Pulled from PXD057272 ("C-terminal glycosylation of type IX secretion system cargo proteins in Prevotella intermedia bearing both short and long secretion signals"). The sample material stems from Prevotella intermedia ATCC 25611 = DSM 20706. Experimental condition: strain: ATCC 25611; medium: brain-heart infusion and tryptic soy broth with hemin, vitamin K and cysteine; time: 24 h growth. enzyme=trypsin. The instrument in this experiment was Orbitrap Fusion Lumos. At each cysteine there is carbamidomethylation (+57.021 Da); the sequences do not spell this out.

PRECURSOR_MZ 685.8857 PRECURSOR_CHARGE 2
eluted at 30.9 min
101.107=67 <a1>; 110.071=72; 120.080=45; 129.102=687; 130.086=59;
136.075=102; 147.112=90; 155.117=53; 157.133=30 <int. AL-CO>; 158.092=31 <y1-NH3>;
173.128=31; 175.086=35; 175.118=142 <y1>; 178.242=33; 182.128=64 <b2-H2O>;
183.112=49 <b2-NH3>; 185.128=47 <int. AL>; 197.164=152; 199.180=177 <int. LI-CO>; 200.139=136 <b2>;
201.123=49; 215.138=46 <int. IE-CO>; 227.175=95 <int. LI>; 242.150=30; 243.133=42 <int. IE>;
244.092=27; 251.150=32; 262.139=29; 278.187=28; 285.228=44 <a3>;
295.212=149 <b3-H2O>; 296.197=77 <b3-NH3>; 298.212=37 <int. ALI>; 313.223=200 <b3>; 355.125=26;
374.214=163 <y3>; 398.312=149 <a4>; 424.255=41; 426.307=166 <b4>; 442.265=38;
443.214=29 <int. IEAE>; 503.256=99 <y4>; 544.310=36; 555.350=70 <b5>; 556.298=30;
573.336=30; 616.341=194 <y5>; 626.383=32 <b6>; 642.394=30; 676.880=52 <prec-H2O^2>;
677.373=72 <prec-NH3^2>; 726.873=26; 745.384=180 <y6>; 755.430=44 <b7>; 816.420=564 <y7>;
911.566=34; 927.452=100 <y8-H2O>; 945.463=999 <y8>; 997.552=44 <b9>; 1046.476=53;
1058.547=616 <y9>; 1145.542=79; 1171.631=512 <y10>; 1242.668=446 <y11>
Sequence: KALIEAELEAQR [99%]
Mods: none | Precursor error: +0.2 ppm | Cleavages seen: 10 of 11 | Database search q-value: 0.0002 | Measured neutral mass: 1369.757 Da